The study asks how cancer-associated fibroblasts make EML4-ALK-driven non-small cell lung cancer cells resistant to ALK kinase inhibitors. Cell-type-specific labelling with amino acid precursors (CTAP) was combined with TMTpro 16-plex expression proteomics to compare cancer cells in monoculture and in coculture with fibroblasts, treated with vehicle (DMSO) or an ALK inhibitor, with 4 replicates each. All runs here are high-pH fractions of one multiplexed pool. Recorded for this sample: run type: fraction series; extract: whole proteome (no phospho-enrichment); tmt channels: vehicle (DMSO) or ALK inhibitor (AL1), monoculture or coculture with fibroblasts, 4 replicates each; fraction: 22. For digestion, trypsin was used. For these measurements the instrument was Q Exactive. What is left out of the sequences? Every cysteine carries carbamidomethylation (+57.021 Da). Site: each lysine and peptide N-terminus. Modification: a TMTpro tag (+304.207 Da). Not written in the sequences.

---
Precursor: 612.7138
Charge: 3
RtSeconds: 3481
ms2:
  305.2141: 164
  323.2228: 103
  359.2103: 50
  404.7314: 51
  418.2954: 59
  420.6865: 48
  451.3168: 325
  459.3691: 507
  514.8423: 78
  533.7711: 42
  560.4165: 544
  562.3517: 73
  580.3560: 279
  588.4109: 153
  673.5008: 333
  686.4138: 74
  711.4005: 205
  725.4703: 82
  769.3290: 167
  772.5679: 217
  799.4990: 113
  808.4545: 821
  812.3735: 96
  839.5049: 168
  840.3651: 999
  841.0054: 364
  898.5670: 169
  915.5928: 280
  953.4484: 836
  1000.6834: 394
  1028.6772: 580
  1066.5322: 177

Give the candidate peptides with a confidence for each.
LREIVLPMEK
Confidence: almost certain, 99%
Other contenders: nothing close

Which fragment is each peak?
y4+ 808.4545, b6+ 1028.6772, a6+ 1000.6834, y1+ 451.3168, b5+ 915.5928, y2+ 580.3560, y3+ 711.4005, b5-NH3+ 898.5670, whole tag 305.2141, b4-NH3+ 799.4990, b6++ 514.8423, b3-NH3+ 686.4138, y2-H2O+ 562.3517, b1+ 418.2954, y4++ 404.7314